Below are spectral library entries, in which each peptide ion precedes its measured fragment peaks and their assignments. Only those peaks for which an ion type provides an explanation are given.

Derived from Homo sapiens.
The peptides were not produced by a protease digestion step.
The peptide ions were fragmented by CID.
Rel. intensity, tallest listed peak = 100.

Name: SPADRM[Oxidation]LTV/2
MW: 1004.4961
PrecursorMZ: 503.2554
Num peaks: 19
185.092 3 b2+
219.134 19 y2+
256.128 3 b3+
371.156 3 b4+
394.192 12 b7++
402.209 3 y7-H2O++
435.710 64 b8-H2O++
444.716 100 b8++
450.734 3 y8-H2O++
459.737 9 y8++
471.252 20 precursor-CH4SO++
527.257 2 b5+
635.355 4 y5+
674.293 3 b6+
732.373 3 y6-H2O+
750.382 14 y6+
787.375 46 b7+
821.417 14 y7+
888.420 12 b8+
Reliability: 99%

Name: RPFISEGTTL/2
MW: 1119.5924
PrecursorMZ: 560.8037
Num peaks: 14
215.138 4 y2-H2O+
233.149 11 y2+
254.161 13 b2+
444.733 5 b8++
486.251 100 b9-H2O++
495.258 33 b9++
514.313 20 b4+
601.343 5 b5+
607.293 22 y6+
730.389 14 b6+
867.442 5 y8+
870.444 6 b8-H2O+
888.456 47 b8+
989.508 19 b9+
Reliability: 99%

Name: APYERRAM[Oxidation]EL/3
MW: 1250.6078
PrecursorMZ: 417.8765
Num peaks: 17
132.102 1 y1+
141.102 4 a2+
169.097 2 b2+
243.133 1 y2-H2O+
361.847 1 y8+++
394.197 100 y9+++
396.212 3 y6++
396.543 12 precursor-CH4SO+++
460.734 3 y7++
496.241 3 b8++
510.267 3 y8-CH4SO++
533.260 4 y8-H2O++
542.266 69 y8++
558.792 2 y9-CH4SO++
560.763 34 b9++
581.786 3 y9-H2O++
590.792 51 y9++
Reliability: 99%